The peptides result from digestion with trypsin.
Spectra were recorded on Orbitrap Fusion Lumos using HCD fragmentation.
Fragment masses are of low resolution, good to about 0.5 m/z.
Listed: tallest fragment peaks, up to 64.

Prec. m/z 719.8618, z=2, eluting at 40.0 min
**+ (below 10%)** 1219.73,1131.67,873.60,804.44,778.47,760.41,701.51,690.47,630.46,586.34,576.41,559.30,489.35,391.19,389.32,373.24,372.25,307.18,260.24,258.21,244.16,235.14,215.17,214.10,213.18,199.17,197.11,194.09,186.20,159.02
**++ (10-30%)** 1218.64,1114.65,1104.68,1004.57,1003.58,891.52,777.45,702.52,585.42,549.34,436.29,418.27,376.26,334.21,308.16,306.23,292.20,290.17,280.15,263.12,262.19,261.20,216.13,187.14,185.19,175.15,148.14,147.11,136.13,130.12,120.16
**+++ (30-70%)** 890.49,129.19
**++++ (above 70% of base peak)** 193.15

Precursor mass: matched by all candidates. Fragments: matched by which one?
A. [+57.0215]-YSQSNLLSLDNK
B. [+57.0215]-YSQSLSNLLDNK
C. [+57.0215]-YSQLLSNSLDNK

[+57.0215]-YSQLLSNSLDNK, candidate C.

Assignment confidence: 85%
What each peak is: y1 147.11 | y2 261.20 | y3 376.26 | y4 489.35 | y5 576.41 | y6 690.47 | y7 777.45 | y7++ 389.32 | y8 890.49 | y9 1003.58 | y10 1131.67 | y11 1218.64 | b2 308.16 | b3 436.29 | b4 549.34 | y1-H2O 129.19 | y2-NH3 244.16 | y5-NH3 559.30 | y7-NH3 760.41 | y8-NH3 873.60 | y10-NH3 1114.65 | b2-H2O 290.17 | b3-H2O 418.27 | a1 193.15 | a2 280.15 | Y immonium 136.13 | y7 M+1 778.47 | y8 M+1 891.52 | y9 M+1 1004.57 | y11 M+1 1219.73